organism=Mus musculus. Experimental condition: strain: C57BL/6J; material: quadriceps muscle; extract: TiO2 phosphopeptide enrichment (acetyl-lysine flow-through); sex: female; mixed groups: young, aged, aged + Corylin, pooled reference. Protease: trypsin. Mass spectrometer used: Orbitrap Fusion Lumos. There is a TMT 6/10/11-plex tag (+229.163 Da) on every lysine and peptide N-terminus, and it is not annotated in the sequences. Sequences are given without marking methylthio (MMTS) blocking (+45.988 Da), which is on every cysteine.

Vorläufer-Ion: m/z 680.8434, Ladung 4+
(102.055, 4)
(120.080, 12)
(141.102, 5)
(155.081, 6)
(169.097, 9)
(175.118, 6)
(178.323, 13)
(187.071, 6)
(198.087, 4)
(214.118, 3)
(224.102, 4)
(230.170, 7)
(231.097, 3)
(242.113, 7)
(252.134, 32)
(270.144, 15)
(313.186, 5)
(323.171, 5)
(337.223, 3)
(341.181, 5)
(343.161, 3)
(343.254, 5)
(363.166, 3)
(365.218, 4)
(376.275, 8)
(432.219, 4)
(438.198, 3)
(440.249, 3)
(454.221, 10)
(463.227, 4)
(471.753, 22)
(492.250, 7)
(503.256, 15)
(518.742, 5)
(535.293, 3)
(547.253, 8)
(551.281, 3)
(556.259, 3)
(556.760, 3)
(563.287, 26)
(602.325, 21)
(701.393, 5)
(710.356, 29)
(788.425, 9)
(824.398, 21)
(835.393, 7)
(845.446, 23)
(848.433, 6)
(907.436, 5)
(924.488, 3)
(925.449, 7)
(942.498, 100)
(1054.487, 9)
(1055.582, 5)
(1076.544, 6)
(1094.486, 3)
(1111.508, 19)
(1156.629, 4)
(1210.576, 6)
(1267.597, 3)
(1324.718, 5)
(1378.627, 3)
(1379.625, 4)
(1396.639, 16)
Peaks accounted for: 175.118 = y1, 432.219 = y3, 503.256 = y4, 252.134 = y4(2+), 602.325 = y5, 701.393 = y6, 788.425 = y7, 845.446 = y8, 942.498 = y9, 471.753 = y9(2+), 1055.582 = y10, 1156.629 = y11, 1324.718 = y13, 343.254 = b1, 492.250 = b2, 563.287 = b3, 710.356 = b4, 824.398 = b5, 925.449 = b6, 1054.487 = b7, 1111.508 = b8, 1210.576 = b9, 1267.597 = b10, 1396.639 = b11, 924.488 = y9-H2O, 907.436 = b6-H2O, 1094.486 = b8-NH3, 1378.627 = b11-H2O, 1379.625 = b11-NH3, 535.293 = a3, 141.102 = PA-CO internal, 155.081 = PG internal, 169.097 = PA internal, 187.071 = EG internal, 214.118 = GVG internal, 224.102 = PGS-H2O internal, 231.097 = TE internal, 242.113 = PGS internal, 270.144 = PAT internal, 341.181 = PGSV internal, 343.161 = EGVG internal, 363.166 = FNT internal, 440.249 = PGSVV internal, 102.055 = immonium E, 120.080 = immonium F, 230.170 = cleaved tag
Top candidate: ICAFNTEGVGEPATIPGSVVAQER
Assignment confidence: 0.99
Also possible: none
PTMs: only the fixed ones; Formula: C114[13C]4H191N30[15N]O38S2; Calculated mass: 2719.3512 Da; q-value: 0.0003; Precursor neutral mass: 2719.344 Da